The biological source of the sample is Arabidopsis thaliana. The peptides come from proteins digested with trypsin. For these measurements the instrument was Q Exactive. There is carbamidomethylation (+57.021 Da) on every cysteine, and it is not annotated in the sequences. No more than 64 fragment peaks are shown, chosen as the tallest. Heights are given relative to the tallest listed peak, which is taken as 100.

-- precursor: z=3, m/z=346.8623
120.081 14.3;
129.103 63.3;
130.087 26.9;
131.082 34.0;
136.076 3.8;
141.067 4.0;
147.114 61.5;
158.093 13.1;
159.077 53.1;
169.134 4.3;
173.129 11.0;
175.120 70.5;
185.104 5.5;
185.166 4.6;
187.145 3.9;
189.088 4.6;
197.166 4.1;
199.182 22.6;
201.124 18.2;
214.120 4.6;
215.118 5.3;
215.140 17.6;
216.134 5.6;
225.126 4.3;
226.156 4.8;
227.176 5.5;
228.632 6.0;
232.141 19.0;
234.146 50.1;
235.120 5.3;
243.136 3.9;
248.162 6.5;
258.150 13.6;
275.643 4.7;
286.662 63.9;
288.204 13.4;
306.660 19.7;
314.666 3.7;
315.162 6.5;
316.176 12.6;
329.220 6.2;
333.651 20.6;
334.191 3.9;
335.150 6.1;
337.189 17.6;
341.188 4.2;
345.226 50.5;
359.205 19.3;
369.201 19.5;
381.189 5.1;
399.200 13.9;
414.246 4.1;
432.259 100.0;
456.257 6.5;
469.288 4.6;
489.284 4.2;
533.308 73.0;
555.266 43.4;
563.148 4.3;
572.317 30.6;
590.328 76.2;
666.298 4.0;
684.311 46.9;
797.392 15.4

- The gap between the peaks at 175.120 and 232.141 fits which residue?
  The separation is 57.021, consistent with glycine (G) at residue mass 57.021.

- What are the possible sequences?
  KLLEGEHGR
Chance of being right: 0.99

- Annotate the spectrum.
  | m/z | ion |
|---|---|
| 175.120 | y1+ |
| 234.146 | b4-NH3++ |
| 684.311 | y6+ |
| 555.266 | y5+ |
| 333.651 | y6-H2O++ |
| 369.201 | y3+ |
| 232.141 | y2+ |
| 797.392 | y7+ |
| 399.200 | y7++ |
| 158.093 | y1-NH3+ |
| 185.104 | y3++ |
| 169.134 | b3-H2O++ |
| 341.188 | p-NH3+++ |
| 666.298 | y6-H2O+ |

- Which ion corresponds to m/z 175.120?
  m/z 175.120 is due to y1+, that is, the last residue (R), charge 1+.